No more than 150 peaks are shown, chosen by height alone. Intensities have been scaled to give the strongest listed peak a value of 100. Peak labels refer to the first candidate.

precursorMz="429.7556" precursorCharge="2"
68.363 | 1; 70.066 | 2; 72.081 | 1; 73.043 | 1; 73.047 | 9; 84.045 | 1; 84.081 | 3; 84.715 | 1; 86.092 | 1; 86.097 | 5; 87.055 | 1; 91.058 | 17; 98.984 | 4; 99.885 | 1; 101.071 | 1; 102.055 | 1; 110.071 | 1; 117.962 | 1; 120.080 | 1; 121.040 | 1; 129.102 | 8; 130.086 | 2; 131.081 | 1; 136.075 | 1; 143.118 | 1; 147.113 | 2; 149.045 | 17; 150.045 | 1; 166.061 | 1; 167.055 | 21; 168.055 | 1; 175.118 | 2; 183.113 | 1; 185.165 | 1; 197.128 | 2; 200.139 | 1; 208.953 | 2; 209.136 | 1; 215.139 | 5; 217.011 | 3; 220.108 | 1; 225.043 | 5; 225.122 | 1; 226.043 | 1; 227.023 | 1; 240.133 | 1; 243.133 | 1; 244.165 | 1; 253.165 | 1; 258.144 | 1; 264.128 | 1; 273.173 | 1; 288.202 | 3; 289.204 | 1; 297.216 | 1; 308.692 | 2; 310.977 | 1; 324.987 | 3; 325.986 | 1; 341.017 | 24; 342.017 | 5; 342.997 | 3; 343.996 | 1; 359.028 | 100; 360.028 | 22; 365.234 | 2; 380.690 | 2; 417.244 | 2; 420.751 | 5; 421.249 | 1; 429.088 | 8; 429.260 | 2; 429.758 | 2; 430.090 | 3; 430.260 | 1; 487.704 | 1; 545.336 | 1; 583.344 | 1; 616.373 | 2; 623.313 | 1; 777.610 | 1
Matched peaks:
| m/z | ion |
|---|---|
| 175.118 | y1 |
| 288.202 | y2 |
| 417.244 | y3 |
| 545.336 | y4 |
| 273.173 | y4^2+ |
| 616.373 | y5 |
| 308.692 | y5^2+ |
| 365.234 | y6^2+ |
| 243.133 | b2 |
| 225.122 | b2-H2O |
| 102.055 | a1 |
| 215.139 | a2 |
| 420.751 | prec-H2O^2+ |
| 84.045 | immonium E-H2O |
| 84.081 | immonium K-NH3 |
| 86.097 | immonium L/I |
| 289.204 | y2 iso1 |
| 421.249 | prec-H2O^2+ iso1 |
First choice: ELAKEIR
Match probability: 90%
Precursor mass error: -0.5 ppm; Bond coverage: 6 of 6; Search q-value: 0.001; Stretches of unproven order: none

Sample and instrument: The biological material was derived from Mus musculus. Experimental condition: strain: NRAS-mutated mouse melanoma cells; material: cultured melanoma cells; medium: HAM F-12 with 10% fetal bovine serum; extract: anti-ARAF immunoprecipitation, on-bead tryptic digest. Proteins were proteolysed with trypsin. Peptides were fragmented with HCD and the spectra were recorded on Q Exactive HF-X.